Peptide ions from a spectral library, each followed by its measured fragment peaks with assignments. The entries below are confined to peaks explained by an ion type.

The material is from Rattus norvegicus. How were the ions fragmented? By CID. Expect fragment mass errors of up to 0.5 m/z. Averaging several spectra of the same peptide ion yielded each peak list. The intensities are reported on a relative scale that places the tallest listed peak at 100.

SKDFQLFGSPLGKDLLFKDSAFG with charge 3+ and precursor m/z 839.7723
719.50 ... 27 "b_6+"
754.50 ... 27 "y_14++"
761.10 ... 31 "b_14++"
771.40 ... 50 "y_7+"
808.60 ... 30 "b_15-H2O++"
817.60 ... 60 "b_15++"
826.70 ... 42 "y_16++"
866.40 ... 26 "b_7+"
874.20 ... 35 "b_16++"
884.50 ... 35 "y_8+"
900.20 ... 50 "y_17++"
947.50 ... 49 "b_17++"
956.50 ... 28 "y_18++"
997.40 ... 29 "y_9+"
1011.70 ... 28 "b_18++ or y_19-H2O++"
1069.30 ... 27 "b_19++"
1094.40 ... 43 "y_20++"
1148.00 ... 52 "b_21++"
1151.90 ... 100 "y_21++"
Probability: 99%